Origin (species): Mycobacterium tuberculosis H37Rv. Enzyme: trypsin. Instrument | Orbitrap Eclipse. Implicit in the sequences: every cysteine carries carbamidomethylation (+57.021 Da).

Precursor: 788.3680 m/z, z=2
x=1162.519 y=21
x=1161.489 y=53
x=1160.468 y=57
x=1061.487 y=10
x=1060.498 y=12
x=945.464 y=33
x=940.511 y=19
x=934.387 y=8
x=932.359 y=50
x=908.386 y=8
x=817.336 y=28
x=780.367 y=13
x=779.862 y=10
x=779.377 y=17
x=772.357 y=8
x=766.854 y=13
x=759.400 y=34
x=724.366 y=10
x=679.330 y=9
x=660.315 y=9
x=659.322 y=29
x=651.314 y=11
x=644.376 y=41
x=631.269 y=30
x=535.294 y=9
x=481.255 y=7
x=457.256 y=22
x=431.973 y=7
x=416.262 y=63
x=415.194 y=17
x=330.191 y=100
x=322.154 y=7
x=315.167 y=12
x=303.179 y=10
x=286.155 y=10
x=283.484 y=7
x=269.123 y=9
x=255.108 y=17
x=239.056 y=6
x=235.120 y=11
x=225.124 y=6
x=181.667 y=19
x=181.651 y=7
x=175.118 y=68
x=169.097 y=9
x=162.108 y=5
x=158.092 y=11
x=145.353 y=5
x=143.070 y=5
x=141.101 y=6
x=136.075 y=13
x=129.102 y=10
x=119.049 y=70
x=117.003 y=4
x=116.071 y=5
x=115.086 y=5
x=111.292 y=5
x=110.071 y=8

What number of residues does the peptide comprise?
A total of 13 residues.

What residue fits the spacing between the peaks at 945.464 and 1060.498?
The distance between the peaks is 115.034, which fits the residue mass of aspartate (D), 115.027.

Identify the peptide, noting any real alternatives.
  [+42.0106]-TDRTDADDLDLQR 99%

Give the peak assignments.
a1 116.071
y1-NH3 158.092
y1 175.118
y2-NH3 286.155
y2 303.179
b3 415.194
y3 416.262
b5 631.269
y5 644.376
y11++ 659.322
y6 759.400
parent-NH3++ 779.862
parent-NH3++ isotope 780.367
b7 817.336
b8 932.359
y8 945.464
y9 1060.498
b10 1160.468